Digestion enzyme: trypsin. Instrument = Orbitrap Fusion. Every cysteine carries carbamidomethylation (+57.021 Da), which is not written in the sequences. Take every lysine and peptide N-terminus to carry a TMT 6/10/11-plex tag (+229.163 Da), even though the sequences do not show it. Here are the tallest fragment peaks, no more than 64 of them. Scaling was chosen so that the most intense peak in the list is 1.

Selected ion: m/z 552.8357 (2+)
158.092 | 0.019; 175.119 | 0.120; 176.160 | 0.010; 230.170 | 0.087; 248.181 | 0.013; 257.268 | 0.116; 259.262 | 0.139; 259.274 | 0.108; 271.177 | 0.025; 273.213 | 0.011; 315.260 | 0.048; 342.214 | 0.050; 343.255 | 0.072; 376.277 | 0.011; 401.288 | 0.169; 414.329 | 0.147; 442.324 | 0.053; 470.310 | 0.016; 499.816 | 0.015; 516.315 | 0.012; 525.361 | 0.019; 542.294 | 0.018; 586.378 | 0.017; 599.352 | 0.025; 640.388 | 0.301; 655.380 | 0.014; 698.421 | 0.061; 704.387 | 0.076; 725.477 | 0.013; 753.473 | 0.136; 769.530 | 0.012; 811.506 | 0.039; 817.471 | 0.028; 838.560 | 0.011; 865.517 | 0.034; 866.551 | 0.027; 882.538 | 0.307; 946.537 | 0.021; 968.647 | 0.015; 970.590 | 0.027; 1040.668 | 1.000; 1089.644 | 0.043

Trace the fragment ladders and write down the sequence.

Given a precursor m/z of 552.8357 and a charge of 2+, the neutral mass equals 1103.657 Da.

Reading the y ions from the C-terminus, with water plus a proton (19.018) as the start:
y1 175.119: +156.101 = R
y3 401.288: +226.169 = tentatively L/I + L/I
y4 516.315: +115.027 = D
Taking the last y ion from MH+ leaves 588.35 = a stretch of undetermined residues

For the b series, read from the N-terminus and start from a proton (1.007):
b1 343.255: +342.248 = L/I with the terminal +229.16
b2 442.324: +99.069 = V
b4 704.387: +262.063 = a mass that would fit D + M(+15.99), or M + M
b5 817.471: +113.084 = L/I
Remainder from the last b ion to MH+ minus water: 269.18 = a mass that would fit L/I + R

Given the precursor mass, the b ion at 442.324 and the y ion at 516.315 break bonds that are 147.03 apart: M(+15.99)
Given the precursor mass, the b ion at 817.471 and the y ion at 175.119 break bonds that are 113.08 apart: L/I

We match the spectrum to LVM[+15.9949]DLIR, calculated mass 1103.658 Da. Telling L from I takes more than these masses.

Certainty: confident, 99%
Fragment annotation:
m/z 158.09: y1-NH3
m/z 175.12: y1
m/z 230.17: cleaved tag
m/z 271.18: y2-NH3
m/z 315.26: a1
m/z 343.26: b1
m/z 401.29: y3
m/z 414.33: a2
m/z 442.32: b2
m/z 516.32: y4
m/z 525.36: b3-CH4SO
m/z 599.35: y5-CH4SO
m/z 640.39: b4-CH4SO
m/z 698.42: y6-CH4SO
m/z 704.39: b4
m/z 753.47: b5-CH4SO
m/z 817.47: b5
m/z 866.55: b6-CH4SO